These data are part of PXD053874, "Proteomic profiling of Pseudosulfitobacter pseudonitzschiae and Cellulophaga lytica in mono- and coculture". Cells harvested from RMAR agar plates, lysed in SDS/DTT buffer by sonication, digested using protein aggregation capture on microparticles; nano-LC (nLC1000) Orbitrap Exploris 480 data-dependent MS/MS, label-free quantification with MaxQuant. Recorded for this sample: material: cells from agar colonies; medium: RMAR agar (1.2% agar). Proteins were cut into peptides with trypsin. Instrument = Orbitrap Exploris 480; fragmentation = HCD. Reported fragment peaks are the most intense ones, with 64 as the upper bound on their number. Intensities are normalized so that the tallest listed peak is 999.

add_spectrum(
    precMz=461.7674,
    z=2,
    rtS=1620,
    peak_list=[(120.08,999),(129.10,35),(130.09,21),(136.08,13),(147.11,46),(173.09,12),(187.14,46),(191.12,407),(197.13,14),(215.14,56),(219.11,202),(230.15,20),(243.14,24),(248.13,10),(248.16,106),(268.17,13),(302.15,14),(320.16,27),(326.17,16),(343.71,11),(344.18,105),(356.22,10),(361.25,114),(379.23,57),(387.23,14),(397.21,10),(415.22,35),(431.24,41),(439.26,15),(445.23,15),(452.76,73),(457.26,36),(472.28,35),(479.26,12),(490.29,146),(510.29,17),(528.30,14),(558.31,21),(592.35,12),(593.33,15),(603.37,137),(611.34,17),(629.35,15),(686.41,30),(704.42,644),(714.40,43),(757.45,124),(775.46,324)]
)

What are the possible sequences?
{"FATLELTK": "very strong, 99%"}

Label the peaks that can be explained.
120.08 = F immonium, 129.10 = y1-H2O+, 130.09 = y1-NH3+, 147.11 = y1+, 173.09 = internal AT, 187.14 = internal TL-CO, 191.12 = a2+, 197.13 = internal TL-H2O, 215.14 = internal TL, 219.11 = b2+, 230.15 = y2-H2O+, 243.14 = internal LE, 248.16 = y2+, 302.15 = b3-H2O+, 320.16 = b3+, 326.17 = internal TLE-H2O, 343.71 = y6-H2O++, 344.18 = internal TLE, 356.22 = internal LEL, 361.25 = y3+, 379.23 = y7-H2O++, 452.76 = precursor-H2O++, 457.26 = internal TLEL, 472.28 = y4-H2O+, 490.29 = y4+, 603.37 = y5+, 686.41 = y6-H2O+, 704.42 = y6+, 757.45 = y7-H2O+, 775.46 = y7+

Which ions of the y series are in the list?
y1, y2, y3, y4, y5, y6 and y7.

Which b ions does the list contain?
b2 and b3.

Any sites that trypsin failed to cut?
Count: 0.

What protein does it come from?
3-hydroxyacyl-CoA dehydrogenase NAD-binding protein (Celly_2545, F0RIL8, Cellulophaga lytica), residues 336 to 343.